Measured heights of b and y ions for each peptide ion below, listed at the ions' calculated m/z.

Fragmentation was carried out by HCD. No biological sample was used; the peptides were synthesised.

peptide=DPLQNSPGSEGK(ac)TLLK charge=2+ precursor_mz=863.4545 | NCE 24
147.11,6 "y1"
213.09,7 "b2"
260.20,7 "y2"
326.17,18 "b3"
373.28,5 "y3"
454.23,34 "b4"
474.33,10 "y4"
536.31,3 "y10²⁺"
568.27,21 "b5"
644.43,2 "y5"
655.30,49 "b6"
700.87,17 "y13²⁺"
757.41,13 "y14²⁺"
790.40,1 "b15²⁺"
805.94,14 "y15²⁺"
809.38,2 "b8"
830.50,5 "y7"
896.41,2 "b9"
917.53,4 "y8"
974.55,7 "y9"
1025.45,4 "b10"
1071.60,100 "y10"
1158.64,38 "y11"
1252.58,3 "b12"
1272.68,52 "y12"
1353.63,2 "b13"
1400.74,15 "y13"
1466.71,3 "b14"
1513.82,3 "y14"
1579.80,3 "b15"

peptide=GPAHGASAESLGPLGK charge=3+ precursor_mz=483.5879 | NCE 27
147.11,2 "y1"
155.08,4 "b2"
204.13,19 "y2"
207.64,2 "y4²⁺"
236.15,2 "y5²⁺"
289.64,1 "b7²⁺"
292.69,5 "y6²⁺"
317.22,3 "y3"
325.16,5 "b8²⁺"
336.21,3 "y7²⁺"
363.18,4 "b4"
389.68,10 "b9²⁺"
414.27,24 "y4"
420.20,1 "b5"
433.19,11 "b10²⁺"
471.29,100 "y5"
491.24,8 "b6"
578.27,12 "b7"
584.38,26 "y6"
649.31,26 "b8"
671.41,50 "y7"
778.35,18 "b9"
800.45,10 "y8"
865.38,21 "b10"
978.46,1 "b11"
1035.49,1 "b12"

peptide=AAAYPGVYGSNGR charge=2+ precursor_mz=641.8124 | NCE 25
143.08,4 "b2"
214.12,29 "b3"
377.18,15 "b4"
453.73,57 "y9²⁺"
474.23,1 "b5"
490.24,6 "y5"
535.26,18 "y10²⁺"
630.32,3 "b7"
653.30,11 "y6"
752.37,2 "y7"
793.39,1 "b8"
809.39,7 "y8"
906.44,100 "y9"
1069.51,3 "y10"
1140.54,2 "y11"

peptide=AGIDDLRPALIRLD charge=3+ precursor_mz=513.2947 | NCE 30
129.07,4 "b2"
134.04,3 "y1"
242.15,3 "b3"
357.18,2 "b4"
399.25,2 "y7²⁺"
477.30,3 "y8²⁺"
516.31,1 "y4"
533.84,44 "y9²⁺"
591.35,24 "y10²⁺"
648.87,100 "y11²⁺"
705.41,23 "y12²⁺"
733.92,48 "y13²⁺"
797.49,7 "y7"

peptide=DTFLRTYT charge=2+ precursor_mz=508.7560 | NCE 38
120.07,39 "y1"
217.08,30 "b2"
283.13,7 "y2"
364.15,4 "b3"
477.23,2 "b4"
540.28,41 "y4"
633.34,14 "b5"
653.36,100 "y5"
734.38,11 "b6"
800.43,93 "y6"
897.45,3 "b7"

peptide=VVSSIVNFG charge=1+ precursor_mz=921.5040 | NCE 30
199.14,57 "b2"
223.11,37 "y2"
373.21,48 "b4"
486.29,100 "b5"
585.36,22 "b6"
846.47,30 "b8"